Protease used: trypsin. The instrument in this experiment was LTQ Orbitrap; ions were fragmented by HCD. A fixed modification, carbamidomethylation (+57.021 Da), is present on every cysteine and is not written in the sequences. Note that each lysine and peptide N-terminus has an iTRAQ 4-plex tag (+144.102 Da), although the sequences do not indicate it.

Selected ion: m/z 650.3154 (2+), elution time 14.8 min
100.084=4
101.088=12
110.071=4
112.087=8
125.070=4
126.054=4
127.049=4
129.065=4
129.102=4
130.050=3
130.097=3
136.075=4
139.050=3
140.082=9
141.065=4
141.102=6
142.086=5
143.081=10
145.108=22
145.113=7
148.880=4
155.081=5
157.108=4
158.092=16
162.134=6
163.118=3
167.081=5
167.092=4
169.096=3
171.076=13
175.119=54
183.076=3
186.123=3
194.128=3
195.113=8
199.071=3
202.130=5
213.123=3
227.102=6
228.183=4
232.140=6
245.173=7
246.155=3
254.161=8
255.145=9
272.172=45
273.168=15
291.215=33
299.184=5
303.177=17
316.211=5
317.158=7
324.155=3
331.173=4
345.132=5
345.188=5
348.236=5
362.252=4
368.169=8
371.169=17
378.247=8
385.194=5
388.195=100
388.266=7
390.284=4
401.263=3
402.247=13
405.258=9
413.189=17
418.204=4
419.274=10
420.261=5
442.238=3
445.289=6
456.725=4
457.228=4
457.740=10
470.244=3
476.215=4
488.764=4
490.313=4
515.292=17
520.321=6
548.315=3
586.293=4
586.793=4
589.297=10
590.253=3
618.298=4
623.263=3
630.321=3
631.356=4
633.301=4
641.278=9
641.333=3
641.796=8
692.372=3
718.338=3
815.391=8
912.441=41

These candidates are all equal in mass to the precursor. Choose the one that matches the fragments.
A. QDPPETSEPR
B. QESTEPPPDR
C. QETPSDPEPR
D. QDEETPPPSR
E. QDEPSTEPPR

Answer: A (QDPPETSEPR). The b and y ions that match come to 9 for A, 2 for B, 3 for C, 5 for D and 6 for E.

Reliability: very strong, 99%
Assigned peaks:
mz,ion
388.195,b2
175.119,y1
272.172,y2
912.441,y8
145.108,tag ion
371.169,b2-NH3
158.092,y1-NH3
273.168,b1
589.297,y5
641.278,PPETSE internal
255.145,y2-NH3
112.087,immonium R-NH3
254.161,y2-H2O
815.391,y7
245.173,a1
457.228,y8 2+ 13C
157.108,y1-H2O
456.725,y8 2+
718.338,y6
324.155,PPE internal